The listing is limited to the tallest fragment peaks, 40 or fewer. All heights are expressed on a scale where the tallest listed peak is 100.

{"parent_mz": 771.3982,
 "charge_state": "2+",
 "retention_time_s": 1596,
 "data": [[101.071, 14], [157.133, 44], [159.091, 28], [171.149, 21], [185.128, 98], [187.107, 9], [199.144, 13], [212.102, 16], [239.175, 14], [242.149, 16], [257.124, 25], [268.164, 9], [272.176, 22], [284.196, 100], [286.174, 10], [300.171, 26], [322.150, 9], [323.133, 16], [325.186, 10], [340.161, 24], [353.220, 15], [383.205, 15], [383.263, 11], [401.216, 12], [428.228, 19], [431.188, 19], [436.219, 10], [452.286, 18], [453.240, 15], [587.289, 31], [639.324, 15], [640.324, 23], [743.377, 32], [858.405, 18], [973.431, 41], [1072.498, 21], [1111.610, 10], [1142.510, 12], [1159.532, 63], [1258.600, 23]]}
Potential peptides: {"AIVVSVDDGVRPNSN": 0.99}
Modifications: none; Molecular formula: C64H108N20O24; Precursor mass error: -1.7 ppm; Explained intensity: 66%; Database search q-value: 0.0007; Order not fixed by the main ion series: A1-I2, G9-V10, P12-N15
Peak labels:
| m/z | ion |
|---|---|
| 284.196 | b3 |
| 185.128 | b2 |
| 1159.532 | y11 |
| 157.133 | a2 |
| 973.431 | y9 |
| 743.377 | y7 |
| 587.289 | y5 |
| 1258.600 | y12 |
| 171.149 | int(VV-CO) |
| 1072.498 | y10 |
| 431.188 | y4 |
| 452.286 | b5-H2O |
| 858.405 | y8 |
| 212.102 | int(PN) |
| 199.144 | int(VV) |
| 1142.510 | y11-NH3 |
| 383.263 | b4 |
| 286.174 | int(VVS) |
| 1111.610 | b11 |
| 187.107 | int(VS) |
| 268.164 | int(VVS-H2O) |

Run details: Origin (species): Arabidopsis thaliana. The protease used was trypsin. Instrument: LTQ; fragmentation: HCD.